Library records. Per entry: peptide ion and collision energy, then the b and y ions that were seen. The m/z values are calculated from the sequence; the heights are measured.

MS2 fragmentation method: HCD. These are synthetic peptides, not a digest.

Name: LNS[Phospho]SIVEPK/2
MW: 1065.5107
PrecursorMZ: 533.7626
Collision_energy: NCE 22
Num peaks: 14
147.113 60 y1
228.134 410 b2
244.166 999 y2
373.208 470 y3
395.133 160 b3
472.277 320 y4
477.221 290 y8²⁺
585.361 140 y5
595.249 110 b5
672.393 220 y6
694.317 130 b6
823.360 290 b7
839.391 509 y7
953.434 250 y8

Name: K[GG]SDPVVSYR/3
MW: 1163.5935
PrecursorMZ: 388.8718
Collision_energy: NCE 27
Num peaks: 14
175.119 110 y1
223.106 40 b3²⁺
262.645 30 y4²⁺
271.632 20 b4²⁺
330.177 30 b2
338.182 70 y2
360.706 50 y6²⁺
425.214 609 y3
445.204 300 b3
524.283 999 y4
542.257 370 b4
623.351 60 y5
641.325 270 b5
720.404 30 y6

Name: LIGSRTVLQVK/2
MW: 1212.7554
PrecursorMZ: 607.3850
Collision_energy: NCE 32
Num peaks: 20
147.113 529 y1
227.175 150 b2
246.181 390 y2
364.227 30 b7²⁺
374.240 80 y3
420.769 20 b8²⁺
484.798 150 b9²⁺
487.324 60 y4
494.301 110 y9²⁺
527.330 50 b5
534.332 20 b10²⁺
550.843 130 y10²⁺
586.392 20 y5
628.378 20 b6
727.446 240 b7
840.530 569 b8
968.589 999 b9
987.595 380 y9
1067.657 350 b10
1100.679 70 y10

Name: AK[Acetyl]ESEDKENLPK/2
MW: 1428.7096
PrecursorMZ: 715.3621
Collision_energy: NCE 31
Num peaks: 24
147.113 90 y1
242.150 719 b2
244.166 999 y2
357.250 50 y3
371.193 250 b3
458.225 40 b4
471.293 100 y4
530.269 60 y9²⁺
537.241 50 b9²⁺
587.267 20 b5
593.783 20 b10²⁺
594.791 120 y10²⁺
600.335 70 y5
679.844 290 y11²⁺
702.294 50 b6
728.430 160 y6
830.389 20 b7
843.457 130 y7
959.432 80 b8
972.500 100 y8
1059.532 430 y9
1073.475 180 b9
1186.559 360 b10
1188.574 539 y10